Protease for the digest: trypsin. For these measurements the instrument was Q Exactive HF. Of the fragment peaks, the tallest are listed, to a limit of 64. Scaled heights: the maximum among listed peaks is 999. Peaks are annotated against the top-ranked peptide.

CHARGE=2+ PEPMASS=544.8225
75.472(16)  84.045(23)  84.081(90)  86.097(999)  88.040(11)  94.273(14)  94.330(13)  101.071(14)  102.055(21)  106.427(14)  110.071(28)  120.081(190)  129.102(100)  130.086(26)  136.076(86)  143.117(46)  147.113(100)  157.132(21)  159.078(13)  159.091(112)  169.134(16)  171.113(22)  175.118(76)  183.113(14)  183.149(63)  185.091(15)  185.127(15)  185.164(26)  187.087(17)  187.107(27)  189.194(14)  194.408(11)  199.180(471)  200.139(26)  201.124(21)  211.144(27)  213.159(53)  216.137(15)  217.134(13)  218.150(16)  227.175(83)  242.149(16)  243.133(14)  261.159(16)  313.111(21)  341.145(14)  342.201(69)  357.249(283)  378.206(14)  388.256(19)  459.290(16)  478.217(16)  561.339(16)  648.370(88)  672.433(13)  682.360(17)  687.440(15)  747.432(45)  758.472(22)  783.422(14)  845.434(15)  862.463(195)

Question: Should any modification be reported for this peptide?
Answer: No modifications to list.

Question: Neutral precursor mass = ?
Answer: 1087.630 Da. Working: subtract the proton mass 1.00728 from the m/z, then multiply by 2.

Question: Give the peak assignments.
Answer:
  147.11 y1
  357.25 y3
  561.34 y5
  648.37 y6
  747.43 y7
  862.46 y8
  227.18 b2
  342.20 b3
  129.10 y1-H2O
  130.09 y1-NH3
  845.43 y8-NH3
  199.18 a2
  183.15 internal PI-CO
  187.11 internal VS
  211.14 internal PI
  84.08 imm K-NH3
  86.10 imm L/I
  88.04 imm D
  120.08 imm F

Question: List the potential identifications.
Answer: LIDVSGFPIK
P(correct): 99%
Other possibilities: none found